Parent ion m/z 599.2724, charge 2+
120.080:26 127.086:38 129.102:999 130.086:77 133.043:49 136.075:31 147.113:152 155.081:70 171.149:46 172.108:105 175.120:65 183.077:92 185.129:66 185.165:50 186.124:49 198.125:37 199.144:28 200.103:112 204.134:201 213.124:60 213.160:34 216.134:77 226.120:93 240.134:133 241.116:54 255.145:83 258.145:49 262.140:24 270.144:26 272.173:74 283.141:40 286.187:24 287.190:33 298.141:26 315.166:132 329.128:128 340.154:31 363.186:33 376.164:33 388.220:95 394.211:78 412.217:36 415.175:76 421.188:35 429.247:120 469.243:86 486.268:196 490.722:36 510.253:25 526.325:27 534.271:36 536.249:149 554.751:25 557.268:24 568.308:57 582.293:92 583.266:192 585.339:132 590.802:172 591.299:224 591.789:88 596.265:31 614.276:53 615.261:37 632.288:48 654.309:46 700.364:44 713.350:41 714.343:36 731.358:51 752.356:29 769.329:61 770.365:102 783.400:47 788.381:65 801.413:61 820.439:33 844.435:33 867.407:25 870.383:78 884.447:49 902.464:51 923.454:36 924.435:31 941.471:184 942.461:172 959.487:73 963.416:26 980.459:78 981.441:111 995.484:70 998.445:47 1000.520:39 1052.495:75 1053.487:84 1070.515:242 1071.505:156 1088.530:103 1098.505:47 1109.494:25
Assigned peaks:
* 147.113 = y(1) +K
* 262.140 = y(2) +D
* 363.186 = y(3) +T
* 510.253 = y(4) +F
* 654.309 = y(6) +GS
* 769.329 = y(7) +D
* 870.383 = y(8) +T
* 998.445 = y(9) +Q
* 200.103 = b(2) +AQ
* 129.102 = y(1)-H2O
* 130.086 = y(1)-NH3
* 376.164 = y(7)-H2O++
* 490.722 = y(9)-H2O++
* 554.751 = y(10)-H2O++
* 183.077 = b(2)-NH3
* 172.108 = a(2)
* 120.080 = imm. F
Peptide: AQQTDGSFTDK [good, 90%]
Mods: none
Chemical formula: C49H76N14O21
Precursor error: -0.6 ppm
Matched intensity: 24%
Bonds covered: 8 of 10
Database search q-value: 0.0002
Observed mass: 1196.530 Da
Stretches of unproven order: A1-Q2, G6-S7

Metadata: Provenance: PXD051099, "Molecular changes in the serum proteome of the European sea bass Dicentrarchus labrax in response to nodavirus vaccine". The sample was taken from Dicentrarchus labrax. Experimental condition: material: blood serum. Digestion: trypsin. Measured on Orbitrap Exploris 480.